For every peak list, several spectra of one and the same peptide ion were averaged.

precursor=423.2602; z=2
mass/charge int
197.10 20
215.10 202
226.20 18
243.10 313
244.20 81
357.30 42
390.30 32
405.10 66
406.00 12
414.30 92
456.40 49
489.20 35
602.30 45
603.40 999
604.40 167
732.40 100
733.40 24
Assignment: IEFVIPK - 99%
Modifications: none; Formula: C42H68N8O10; Theoretical neutral mass: 844.5058 Da; Explained intensity: 96%; Protein match: Nicotinamidase (pnc1, Q9USS0); Protein positions: 113-119; Residues the ladder does not order: P6-K7
Peak annotations: 244.20: y2 | 357.30: y3 | 456.40: y4 | 603.40: y5 | 732.40: y6 | 243.10: b2 | 390.30: b3 | 489.20: b4 | 602.30: b5 | 226.20: y2-18 | 215.10: a2 | 414.30: p-18^2+ | 604.40: y5 13C | 733.40: y6 13C

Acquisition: The material is from Schizosaccharomyces pombe. The spectra were recorded with CID fragmentation. Fragments were measured at unit resolution, so match them within 0.5 m/z.